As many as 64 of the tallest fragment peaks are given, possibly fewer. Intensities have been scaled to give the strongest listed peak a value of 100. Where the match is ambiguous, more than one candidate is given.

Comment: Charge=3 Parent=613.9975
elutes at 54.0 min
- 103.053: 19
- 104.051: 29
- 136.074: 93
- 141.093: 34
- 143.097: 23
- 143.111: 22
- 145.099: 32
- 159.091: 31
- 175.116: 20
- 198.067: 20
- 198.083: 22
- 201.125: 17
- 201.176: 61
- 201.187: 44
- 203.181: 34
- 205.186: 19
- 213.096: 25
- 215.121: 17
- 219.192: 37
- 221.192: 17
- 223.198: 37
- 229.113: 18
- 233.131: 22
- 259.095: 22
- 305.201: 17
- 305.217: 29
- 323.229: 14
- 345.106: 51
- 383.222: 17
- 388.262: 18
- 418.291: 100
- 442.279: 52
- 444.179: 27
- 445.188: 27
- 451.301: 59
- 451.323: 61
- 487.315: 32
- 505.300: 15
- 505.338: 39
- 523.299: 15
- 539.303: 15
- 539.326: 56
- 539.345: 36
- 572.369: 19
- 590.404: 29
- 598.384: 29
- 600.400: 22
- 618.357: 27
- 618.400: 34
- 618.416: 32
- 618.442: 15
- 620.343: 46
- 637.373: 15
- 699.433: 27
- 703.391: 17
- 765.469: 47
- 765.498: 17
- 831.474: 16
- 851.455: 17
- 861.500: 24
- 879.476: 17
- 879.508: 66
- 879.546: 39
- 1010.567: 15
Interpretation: (itraq8)-ISLFNMMTFK(itraq8) - 0.99
Mass error: -29.4 ppm | Share of listed intensity explained: 30% | Bond coverage: 9 of 9 | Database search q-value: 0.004 | Order not shown by the fragments: none
Peaks accounted for: 104.05 -> Imm-M | 305.22 -> whole tag | 418.29 -> b1 | 451.32 -> y1 | 487.32 -> b2-H2O | 505.34 -> b2 | 590.40 -> a3 | 598.38 -> y2 | 600.40 -> b3-H2O | 618.42 -> b3 | 699.43 -> y3 | 765.47 -> b4 | 861.50 -> b5-H2O | 879.51 -> b5 | 1010.57 -> b6

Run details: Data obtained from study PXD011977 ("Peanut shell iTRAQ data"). The sample analysed here came from Arachis hypogaea. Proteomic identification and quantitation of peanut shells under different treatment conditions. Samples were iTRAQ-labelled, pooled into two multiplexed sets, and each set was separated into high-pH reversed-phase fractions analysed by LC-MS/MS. Sample conditions: run type: fraction series; material: shell; extract: high-pH reversed-phase peptide fraction; itraq channels: mixed treatment conditions. The protein sample was treated with trypsin for digestion. Acquired on TripleTOF 5600.